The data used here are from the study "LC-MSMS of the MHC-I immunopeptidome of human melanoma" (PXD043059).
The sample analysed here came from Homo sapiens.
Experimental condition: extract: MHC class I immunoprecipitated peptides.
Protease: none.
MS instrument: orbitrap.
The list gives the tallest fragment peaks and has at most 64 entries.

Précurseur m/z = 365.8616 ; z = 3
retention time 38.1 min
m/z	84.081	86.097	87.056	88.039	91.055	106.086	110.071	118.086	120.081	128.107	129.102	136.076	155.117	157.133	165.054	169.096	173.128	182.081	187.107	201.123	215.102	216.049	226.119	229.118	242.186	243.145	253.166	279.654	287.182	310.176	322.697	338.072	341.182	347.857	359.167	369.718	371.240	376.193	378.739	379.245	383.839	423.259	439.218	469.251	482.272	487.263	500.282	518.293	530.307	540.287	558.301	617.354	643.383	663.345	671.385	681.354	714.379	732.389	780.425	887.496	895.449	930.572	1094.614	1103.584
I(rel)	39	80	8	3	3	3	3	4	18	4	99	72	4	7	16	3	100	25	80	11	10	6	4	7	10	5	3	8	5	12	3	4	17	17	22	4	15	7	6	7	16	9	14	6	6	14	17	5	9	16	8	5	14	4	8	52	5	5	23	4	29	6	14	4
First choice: SLDVGGKKEY
Probability: 0.99
Next best: none
Formula: C48H78N12O17; Monoisotopic mass: 1094.5608 Da; Precursor error: +2.0 ppm; Matched intensity: 56%; Cleavages seen: 5 of 9; Protein match: Metalloproteinase inhibitor 2 (TIMP2, P16035); Precursor neutral mass: 1094.563 Da; Stretches of unproven order: S1-L2, G5-K7, K8-E9
Explained peaks: imm(K-NH3) 84.081 | imm(L/I) 86.097 | imm(D) 88.039 | imm(Y) 136.076 | a2 173.128 | y1 182.081 | int. DV-CO 187.107 | b2 201.123 | int. DV 215.102 | int. LD 229.118 | int. GGK 243.145 | y6++ 341.182 | int. GGKK 371.240 | y3 439.218 | y6-H2O 663.345 | y6 681.354 | y7 780.425 | y8 895.449